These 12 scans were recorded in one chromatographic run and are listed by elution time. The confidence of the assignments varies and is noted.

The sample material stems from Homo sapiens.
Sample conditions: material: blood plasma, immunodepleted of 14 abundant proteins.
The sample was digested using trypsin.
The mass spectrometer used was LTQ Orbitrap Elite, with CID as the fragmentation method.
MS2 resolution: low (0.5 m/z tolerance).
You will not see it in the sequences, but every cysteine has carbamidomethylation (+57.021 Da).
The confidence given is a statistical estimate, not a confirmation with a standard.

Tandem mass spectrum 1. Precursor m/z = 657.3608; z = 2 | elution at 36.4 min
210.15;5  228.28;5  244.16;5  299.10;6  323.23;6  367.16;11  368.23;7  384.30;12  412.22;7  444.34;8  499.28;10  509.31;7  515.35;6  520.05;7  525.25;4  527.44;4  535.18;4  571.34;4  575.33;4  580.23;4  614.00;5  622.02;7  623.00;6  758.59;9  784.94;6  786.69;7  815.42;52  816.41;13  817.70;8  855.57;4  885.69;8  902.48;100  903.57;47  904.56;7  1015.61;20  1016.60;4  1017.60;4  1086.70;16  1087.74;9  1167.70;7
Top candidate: [Formyl]-KAAISGENAGLVR 65%; or K[Formyl]AAISGENAGLVR 10%; or none of these 25%
Assigned peaks, assuming the first:
210.15;5(b2-H2O)  228.28;5(b2)  244.16;5(unknown)  299.10;6(b3)  323.23;6(unknown)  367.16;11(unknown)  368.23;7(unknown)  384.30;12(a4)  412.22;7(b4)  444.34;8(y4)  499.28;10(b5)  509.31;7(unknown)  515.35;6(y5)  520.05;7(unknown)  525.25;4(unknown)  527.44;4(unknown)  535.18;4(unknown)  571.34;4(unknown)  575.33;4(unknown)  580.23;4(unknown)  614.00;5(unknown)  622.02;7(unknown)  623.00;6(unknown)  758.59;9(y7)  784.94;6(unknown)  786.69;7(unknown)  815.42;52(y8)  816.41;13(y8 M+1)  817.70;8(unknown)  855.57;4(unknown)  885.69;8(unknown)  902.48;100(y9)  903.57;47(y9 M+1)  904.56;7(unknown)  1015.61;20(y10)  1016.60;4(y10 M+1)  1017.60;4(unknown)  1086.70;16(y11)  1087.74;9(y11 M+1)  1167.70;7(unknown)

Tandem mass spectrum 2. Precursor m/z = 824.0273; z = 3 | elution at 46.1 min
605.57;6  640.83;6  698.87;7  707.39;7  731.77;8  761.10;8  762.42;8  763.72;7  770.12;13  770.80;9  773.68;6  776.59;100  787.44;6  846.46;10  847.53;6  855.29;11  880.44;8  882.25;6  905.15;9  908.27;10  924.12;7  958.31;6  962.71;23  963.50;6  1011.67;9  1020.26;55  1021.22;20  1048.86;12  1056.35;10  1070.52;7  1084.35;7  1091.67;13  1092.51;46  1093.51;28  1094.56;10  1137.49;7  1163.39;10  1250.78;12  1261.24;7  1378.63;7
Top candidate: [Formyl]-DCKDVDECSLKPSICGTAVCK 35%; or none of these 65%
Assigned peaks:
605.57;6(unknown)  640.83;6(unknown)  698.87;7(unknown)  707.39;7(unknown)  731.77;8(unknown)  761.10;8(b6)  762.42;8(unknown)  763.72;7(unknown)  770.12;13(unknown)  770.80;9(unknown)  773.68;6(unknown)  776.59;100(y20^3)  787.44;6(unknown)  846.46;10(y15-H2O^2)  847.53;6(unknown)  855.29;11(y15^2)  880.44;8(unknown)  882.25;6(unknown)  905.15;9(unknown)  908.27;10(y8)  924.12;7(unknown)  958.31;6(unknown)  962.71;23(y17^2)  963.50;6(unknown)  1011.67;9(unknown)  1020.26;55(y18^2)  1021.22;20(unknown)  1048.86;12(unknown)  1056.35;10(unknown)  1070.52;7(unknown)  1084.35;7(y19^2)  1091.67;13(unknown)  1092.51;46(y10)  1093.51;28(y10 M+1)  1094.56;10(unknown)  1137.49;7(b9)  1163.39;10(unknown)  1250.78;12(unknown)  1261.24;7(unknown)  1378.63;7(b11)

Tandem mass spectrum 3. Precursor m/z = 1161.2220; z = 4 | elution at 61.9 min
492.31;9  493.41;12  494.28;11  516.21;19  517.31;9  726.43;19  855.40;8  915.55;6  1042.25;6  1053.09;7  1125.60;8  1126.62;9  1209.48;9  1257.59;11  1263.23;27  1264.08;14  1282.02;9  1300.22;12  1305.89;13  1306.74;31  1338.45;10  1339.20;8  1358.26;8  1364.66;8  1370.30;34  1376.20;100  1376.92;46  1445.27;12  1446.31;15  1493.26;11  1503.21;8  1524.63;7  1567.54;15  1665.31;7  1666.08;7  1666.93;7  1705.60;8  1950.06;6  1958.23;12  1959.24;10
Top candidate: HLVCNGDQDCLDGSDEDDCEDVRAIDEDCSQYEPIPGSQK via the M+1 peak 55%; or none of these 45%
Assigned peaks:
492.31;9(b4-H2O)  493.41;12(unknown)  494.28;11(unknown)  516.21;19(y5)  517.31;9(unknown)  726.43;19(y7)  855.40;8(y8)  915.55;6(unknown)  1042.25;6(unknown)  1053.09;7(y27^3)  1125.60;8(unknown)  1126.62;9(unknown)  1209.48;9(y21-H2O^2)  1257.59;11(unknown)  1263.23;27(b32^3)  1264.08;14(unknown)  1282.02;9(unknown)  1300.22;12(unknown)  1305.89;13(b33^3)  1306.74;31(unknown)  1338.45;10(b34^3)  1339.20;8(unknown)  1358.26;8(unknown)  1364.66;8(unknown)  1370.30;34(b35-H2O^3 or b35-NH3^3)  1376.20;100(b35^3)  1376.92;46(unknown)  1445.27;12(b25^2)  1446.31;15(unknown)  1493.26;11(unknown)  1503.21;8(unknown)  1524.63;7(unknown)  1567.54;15(b27^2)  1665.31;7(y29^2)  1666.08;7(unknown)  1666.93;7(unknown)  1705.60;8(unknown)  1950.06;6(b33-NH3^2)  1958.23;12(b33^2)  1959.24;10(unknown)

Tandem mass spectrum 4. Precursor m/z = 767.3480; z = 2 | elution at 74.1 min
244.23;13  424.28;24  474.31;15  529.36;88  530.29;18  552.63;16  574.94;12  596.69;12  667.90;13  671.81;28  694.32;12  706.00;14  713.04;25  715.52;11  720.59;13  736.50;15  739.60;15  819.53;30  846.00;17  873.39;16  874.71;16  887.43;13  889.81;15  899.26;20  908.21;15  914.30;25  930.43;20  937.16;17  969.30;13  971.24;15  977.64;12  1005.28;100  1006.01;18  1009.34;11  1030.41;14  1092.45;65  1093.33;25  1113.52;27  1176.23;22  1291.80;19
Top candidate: [Formyl]-ITCTEEGWSPTPK 90%
Calculated monoisotopic mass: 1532.6817 Da
Precursor error: -0.2 ppm
Assigned peaks:
244.23;13(y2)  424.28;24(y4-H2O)  474.31;15(unknown)  529.36;88(y5)  530.29;18(y5 M+1)  552.63;16(unknown)  574.94;12(unknown)  596.69;12(unknown)  667.90;13(unknown)  671.81;28(unknown)  694.32;12(unknown)  706.00;14(unknown)  713.04;25(unknown)  715.52;11(y6)  720.59;13(unknown)  736.50;15(unknown)  739.60;15(unknown)  819.53;30(b7)  846.00;17(unknown)  873.39;16(unknown)  874.71;16(unknown)  887.43;13(unknown)  889.81;15(unknown)  899.26;20(unknown)  908.21;15(unknown)  914.30;25(unknown)  930.43;20(unknown)  937.16;17(unknown)  969.30;13(unknown)  971.24;15(unknown)  977.64;12(unknown)  1005.28;100(b8)  1006.01;18(unknown)  1009.34;11(unknown)  1030.41;14(y9)  1092.45;65(b9)  1093.33;25(b9 M+1)  1113.52;27(y10-H2O)  1176.23;22(unknown)  1291.80;19(y11)

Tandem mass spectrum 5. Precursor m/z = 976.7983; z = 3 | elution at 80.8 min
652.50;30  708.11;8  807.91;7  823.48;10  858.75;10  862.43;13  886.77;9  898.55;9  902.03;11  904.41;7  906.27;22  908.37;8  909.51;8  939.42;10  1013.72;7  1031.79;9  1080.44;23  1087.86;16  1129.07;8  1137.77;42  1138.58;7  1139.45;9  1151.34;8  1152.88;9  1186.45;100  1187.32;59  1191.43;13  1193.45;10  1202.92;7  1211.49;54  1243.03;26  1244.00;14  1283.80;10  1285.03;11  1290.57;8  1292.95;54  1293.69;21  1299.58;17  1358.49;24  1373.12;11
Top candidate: NVMYFNGNSDASTIKEN[Deamidated]QFDPPIVAR 15%; or NVMYFN[Deamidated]GNSDASTIKENQFDPPIVAR 10%; or NVMYFNGNSDASTIKENQ[Deamidated]FDPPIVAR 5%; or none of these 70%
Assigned peaks, assuming the first:
652.50;30(y6)  708.11;8(y12^2)  807.91;7(y22^3)  823.48;10(unknown)  858.75;10(y15^2)  862.43;13(unknown)  886.77;9(b16^2)  898.55;9(unknown)  902.03;11(unknown)  904.41;7(unknown)  906.27;22(unknown)  908.37;8(unknown)  909.51;8(unknown)  939.42;10(unknown)  1013.72;7(unknown)  1031.79;9(unknown)  1080.44;23(y20^2)  1087.86;16(unknown)  1129.07;8(unknown)  1137.77;42(y21^2)  1138.58;7(unknown)  1139.45;9(b20^2 or y10-H2O)  1151.34;8(unknown)  1152.88;9(unknown)  1186.45;100(unknown)  1187.32;59(unknown)  1191.43;13(unknown)  1193.45;10(unknown)  1202.92;7(unknown)  1211.49;54(y22^2)  1243.03;26(unknown)  1244.00;14(unknown)  1283.80;10(b23-H2O^2 or y23-H2O^2)  1285.03;11(unknown)  1290.57;8(unknown)  1292.95;54(y23^2 or b23^2)  1293.69;21(unknown)  1299.58;17(unknown)  1358.49;24(y24^2)  1373.12;11(unknown)

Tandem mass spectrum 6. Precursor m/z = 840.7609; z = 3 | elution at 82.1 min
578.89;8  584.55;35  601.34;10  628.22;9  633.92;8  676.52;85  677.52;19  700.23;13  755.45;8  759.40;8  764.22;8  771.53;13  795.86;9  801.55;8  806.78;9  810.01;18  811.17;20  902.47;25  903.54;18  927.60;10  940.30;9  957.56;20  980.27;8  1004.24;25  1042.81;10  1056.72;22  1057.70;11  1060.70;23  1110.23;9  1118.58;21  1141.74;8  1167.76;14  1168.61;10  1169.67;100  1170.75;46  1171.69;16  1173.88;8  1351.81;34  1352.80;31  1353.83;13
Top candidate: no reliable match

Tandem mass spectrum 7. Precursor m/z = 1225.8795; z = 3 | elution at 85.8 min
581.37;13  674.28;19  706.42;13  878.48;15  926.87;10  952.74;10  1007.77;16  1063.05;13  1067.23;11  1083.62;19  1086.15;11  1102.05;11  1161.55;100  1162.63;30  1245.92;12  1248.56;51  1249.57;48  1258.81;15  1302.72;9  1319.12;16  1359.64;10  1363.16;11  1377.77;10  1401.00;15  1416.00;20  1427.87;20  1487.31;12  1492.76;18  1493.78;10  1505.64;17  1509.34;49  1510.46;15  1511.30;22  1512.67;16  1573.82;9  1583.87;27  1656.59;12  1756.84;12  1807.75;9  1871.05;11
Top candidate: AD[Dehydrated]DKVYPGEQYTYMLLATEEQSPGEGDGNCVTR 10%; or ADD[Dehydrated]KVYPGEQYTYMLLATEEQSPGEGDGNCVTR 10%; or ADDKVYPGEQYT[Dehydrated]YMLLATEEQSPGEGDGNCVTR 10%; or ADDKVYPGE[Dehydrated]QYTYMLLATEEQSPGEGDGNCVTR 5%; or none of these 65%
Assigned peaks, assuming the first:
581.37;13(y11^2)  674.28;19(b6)  706.42;13(y6)  878.48;15(y8)  926.87;10(unknown)  952.74;10(unknown)  1007.77;16(unknown)  1063.05;13(unknown)  1067.23;11(unknown)  1083.62;19(unknown)  1086.15;11(b19^2)  1102.05;11(unknown)  1161.55;100(y11)  1162.63;30(y11 M+1)  1245.92;12(unknown)  1248.56;51(y12 or b11)  1249.57;48(unknown)  1258.81;15(unknown)  1302.72;9(unknown)  1319.12;16(unknown)  1359.64;10(y13-NH3)  1363.16;11(unknown)  1377.77;10(unknown)  1401.00;15(unknown)  1416.00;20(unknown)  1427.87;20(unknown)  1487.31;12(unknown)  1492.76;18(y27-H2O^2)  1493.78;10(unknown)  1505.64;17(y14)  1509.34;49(unknown)  1510.46;15(unknown)  1511.30;22(unknown)  1512.67;16(b13)  1573.82;9(unknown)  1583.87;27(unknown)  1656.59;12(unknown)  1756.84;12(b15)  1807.75;9(unknown)  1871.05;11(unknown)

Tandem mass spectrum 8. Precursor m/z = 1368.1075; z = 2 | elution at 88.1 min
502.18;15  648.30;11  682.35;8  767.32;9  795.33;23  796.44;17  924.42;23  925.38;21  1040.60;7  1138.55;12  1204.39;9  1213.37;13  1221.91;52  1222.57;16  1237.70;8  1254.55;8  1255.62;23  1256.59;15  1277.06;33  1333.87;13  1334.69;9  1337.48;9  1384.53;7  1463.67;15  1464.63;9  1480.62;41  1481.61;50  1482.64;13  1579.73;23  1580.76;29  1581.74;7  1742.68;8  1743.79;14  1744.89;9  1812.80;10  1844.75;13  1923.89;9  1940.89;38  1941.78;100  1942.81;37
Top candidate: [Formyl]-HQPQEFPTYVEPTNDEICEAFR 80%; or none of these 20%
Assigned peaks:
502.18;15(b4-NH3)  648.30;11(b5)  682.35;8(y5)  767.32;9(a6)  795.33;23(b6 or y6)  796.44;17(unknown)  924.42;23(y7)  925.38;21(unknown)  1040.60;7(unknown)  1138.55;12(b9-H2O)  1204.39;9(unknown)  1213.37;13(unknown)  1221.91;52(y20^2)  1222.57;16(unknown)  1237.70;8(b10-H2O)  1254.55;8(y10)  1255.62;23(b10)  1256.59;15(b10 M+1)  1277.06;33(unknown)  1333.87;13(unknown)  1334.69;9(unknown)  1337.48;9(unknown)  1384.53;7(b11)  1463.67;15(b12-H2O)  1464.63;9(unknown)  1480.62;41(y12)  1481.61;50(b12)  1482.64;13(b12 M+1)  1579.73;23(y13)  1580.76;29(unknown)  1581.74;7(unknown)  1742.68;8(y14)  1743.79;14(unknown)  1744.89;9(unknown)  1812.80;10(unknown)  1844.75;13(unknown)  1923.89;9(y16-NH3 or b16-NH3)  1940.89;38(y16)  1941.78;100(unknown)  1942.81;37(unknown)

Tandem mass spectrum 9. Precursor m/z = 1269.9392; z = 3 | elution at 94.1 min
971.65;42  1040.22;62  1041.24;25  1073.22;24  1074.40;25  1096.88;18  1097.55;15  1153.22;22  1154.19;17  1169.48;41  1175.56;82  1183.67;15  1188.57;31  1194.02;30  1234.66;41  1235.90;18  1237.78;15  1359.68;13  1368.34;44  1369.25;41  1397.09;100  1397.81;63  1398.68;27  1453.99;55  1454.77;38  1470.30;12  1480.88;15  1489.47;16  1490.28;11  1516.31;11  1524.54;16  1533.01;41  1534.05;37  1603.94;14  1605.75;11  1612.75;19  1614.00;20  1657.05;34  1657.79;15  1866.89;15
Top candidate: [Formyl]-SLGPNSCSANGPGLYLIHGPNLYCYSDVEKLNAAK 20%; or S[Formyl]LGPNSCSANGPGLYLIHGPNLYCYSDVEKLNAAK 5%; or SLGPNS[Formyl]CSANGPGLYLIHGPNLYCYSDVEKLNAAK 5%; or none of these 70%
Assigned peaks, assuming the first:
971.65;42(y17^2)  1040.22;62(y18^2)  1041.24;25(unknown)  1073.22;24(b11)  1074.40;25(y10)  1096.88;18(y19^2)  1097.55;15(unknown)  1153.22;22(y20^2)  1154.19;17(unknown)  1169.48;41(unknown)  1175.56;82(unknown)  1183.67;15(unknown)  1188.57;31(unknown)  1194.02;30(y33^3)  1234.66;41(y21^2)  1235.90;18(unknown)  1237.78;15(unknown)  1359.68;13(unknown)  1368.34;44(y24^2)  1369.25;41(unknown)  1397.09;100(y25^2)  1397.81;63(y12)  1398.68;27(y12 M+1)  1453.99;55(y26^2)  1454.77;38(unknown)  1470.30;12(unknown)  1480.88;15(unknown)  1489.47;16(y27^2)  1490.28;11(unknown)  1516.31;11(unknown)  1524.54;16(unknown)  1533.01;41(y28^2)  1534.05;37(unknown)  1603.94;14(unknown)  1605.75;11(unknown)  1612.75;19(y29^2)  1614.00;20(unknown)  1657.05;34(unknown)  1657.79;15(unknown)  1866.89;15(b18 or y16-H2O)

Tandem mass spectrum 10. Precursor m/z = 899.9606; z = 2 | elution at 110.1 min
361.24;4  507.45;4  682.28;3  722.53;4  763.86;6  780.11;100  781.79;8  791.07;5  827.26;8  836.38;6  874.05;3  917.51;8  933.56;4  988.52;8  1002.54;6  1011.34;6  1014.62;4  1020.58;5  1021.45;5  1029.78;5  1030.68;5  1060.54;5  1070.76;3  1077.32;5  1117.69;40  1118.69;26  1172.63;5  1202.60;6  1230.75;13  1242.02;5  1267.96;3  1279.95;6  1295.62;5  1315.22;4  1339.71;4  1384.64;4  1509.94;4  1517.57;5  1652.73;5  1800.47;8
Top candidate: [Formyl]-VIPACLPSPNYVVADR 85%; or none of these 15%
Calculated monoisotopic mass: 1797.9084 Da
Precursor error: -0.9 ppm
Protein: Plasminogen (PLG, P00747)
Assigned peaks:
361.24;4(y3)  507.45;4(unknown)  682.28;3(b6)  722.53;4(y6)  763.86;6(unknown)  780.11;100(y14^2)  781.79;8(unknown)  791.07;5(unknown)  827.26;8(unknown)  836.38;6(unknown)  874.05;3(unknown)  917.51;8(unknown)  933.56;4(y8)  988.52;8(unknown)  1002.54;6(y9-H2O)  1011.34;6(unknown)  1014.62;4(unknown)  1020.58;5(y9)  1021.45;5(unknown)  1029.78;5(unknown)  1030.68;5(unknown)  1060.54;5(b10-NH3)  1070.76;3(unknown)  1077.32;5(unknown)  1117.69;40(y10)  1118.69;26(y10 M+1)  1172.63;5(unknown)  1202.60;6(unknown)  1230.75;13(y11)  1242.02;5(unknown)  1267.96;3(unknown)  1279.95;6(unknown)  1295.62;5(unknown)  1315.22;4(unknown)  1339.71;4(b12)  1384.64;4(unknown)  1509.94;4(b14)  1517.57;5(unknown)  1652.73;5(unknown)  1800.47;8(unknown)

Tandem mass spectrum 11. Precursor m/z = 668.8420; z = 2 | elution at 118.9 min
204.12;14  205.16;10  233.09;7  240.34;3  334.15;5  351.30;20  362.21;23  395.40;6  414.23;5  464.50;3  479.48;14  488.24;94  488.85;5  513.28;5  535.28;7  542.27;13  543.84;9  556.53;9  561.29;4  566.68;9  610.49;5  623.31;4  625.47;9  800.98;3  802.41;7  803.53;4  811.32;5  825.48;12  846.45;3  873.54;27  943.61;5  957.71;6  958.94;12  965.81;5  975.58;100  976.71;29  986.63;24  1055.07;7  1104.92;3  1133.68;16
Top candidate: [Formyl]-GFEPTLEALFGK 85%; or none of these 15%
Calculated monoisotopic mass: 1335.6711 Da
Precursor error: -1.2 ppm
Protein: Apolipoprotein B-100 (APOB, P04114)
Assigned peaks:
204.12;14(y2)  205.16;10(unknown)  233.09;7(b2)  240.34;3(unknown)  334.15;5(unknown)  351.30;20(y3)  362.21;23(b3)  395.40;6(unknown)  414.23;5(unknown)  464.50;3(y4)  479.48;14(y9-H2O^2)  488.24;94(y9^2)  488.85;5(unknown)  513.28;5(unknown)  535.28;7(y5)  542.27;13(b5-H2O)  543.84;9(y10-H2O^2)  556.53;9(unknown)  561.29;4(unknown)  566.68;9(unknown)  610.49;5(unknown)  623.31;4(unknown)  625.47;9(unknown)  800.98;3(unknown)  802.41;7(b7)  803.53;4(b7 M+1)  811.32;5(unknown)  825.48;12(unknown)  846.45;3(unknown)  873.54;27(b8)  943.61;5(unknown)  957.71;6(y9-H2O)  958.94;12(unknown)  965.81;5(unknown)  975.58;100(y9)  976.71;29(y9 M+1)  986.63;24(b9)  1055.07;7(unknown)  1104.92;3(unknown)  1133.68;16(b10)

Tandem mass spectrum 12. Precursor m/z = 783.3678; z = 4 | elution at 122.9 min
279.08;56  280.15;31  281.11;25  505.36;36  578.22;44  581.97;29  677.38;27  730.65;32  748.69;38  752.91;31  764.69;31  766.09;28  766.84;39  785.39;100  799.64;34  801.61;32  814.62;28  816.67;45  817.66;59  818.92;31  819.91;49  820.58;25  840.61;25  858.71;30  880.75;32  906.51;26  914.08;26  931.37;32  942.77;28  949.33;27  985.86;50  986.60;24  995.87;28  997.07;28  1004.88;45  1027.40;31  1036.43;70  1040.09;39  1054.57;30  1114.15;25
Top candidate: not identified